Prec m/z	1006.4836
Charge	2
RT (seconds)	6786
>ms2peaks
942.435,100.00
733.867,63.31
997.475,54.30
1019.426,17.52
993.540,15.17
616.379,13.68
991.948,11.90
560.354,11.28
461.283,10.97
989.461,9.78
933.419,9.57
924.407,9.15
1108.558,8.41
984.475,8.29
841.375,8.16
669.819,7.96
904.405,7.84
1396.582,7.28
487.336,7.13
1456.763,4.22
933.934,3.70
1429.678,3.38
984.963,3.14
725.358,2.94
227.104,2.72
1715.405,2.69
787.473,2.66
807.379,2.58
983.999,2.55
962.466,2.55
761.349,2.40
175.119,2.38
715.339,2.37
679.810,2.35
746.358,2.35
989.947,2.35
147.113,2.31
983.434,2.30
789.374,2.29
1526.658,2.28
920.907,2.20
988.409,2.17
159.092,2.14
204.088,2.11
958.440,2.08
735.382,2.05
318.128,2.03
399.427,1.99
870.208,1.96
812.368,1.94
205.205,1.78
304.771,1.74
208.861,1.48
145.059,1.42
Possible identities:
1. WMIDSRDDFTEERLAK, almost certain, 99%
Modifications: none
Calculated monoisotopic mass: 2010.9469 Da
Bond coverage: 9 of 15
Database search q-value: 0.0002
From protein: Succinate dehydrogenase [ubiquinone] iron-sulfur subunit, mitochondrial (Sdhb, Q9CQA3)
Protein positions: 220-235
Measured neutral mass: 2010.953 Da
Annotation: y1 147.113 | imm. W 159.092 | b2 318.128 | y4 487.336 | y5 616.379 | y12-17(2+) 725.358 | y12(2+) 733.867 | b6 789.374 | b13(2+) 841.375 | b7 904.405 | y8 993.540 | parent-18(2+) 997.475 | b8 1019.426 | y9 1108.558 | b11 1396.582

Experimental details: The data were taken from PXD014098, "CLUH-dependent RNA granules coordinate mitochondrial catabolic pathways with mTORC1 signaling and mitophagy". The specimen is from Mus musculus. The sample: material: primary hepatocytes; genotype: liver-specific Cluh knockout. Enzyme used for proteolysis: trypsin. Fragment spectra were generated by HCD and measured on Q Exactive.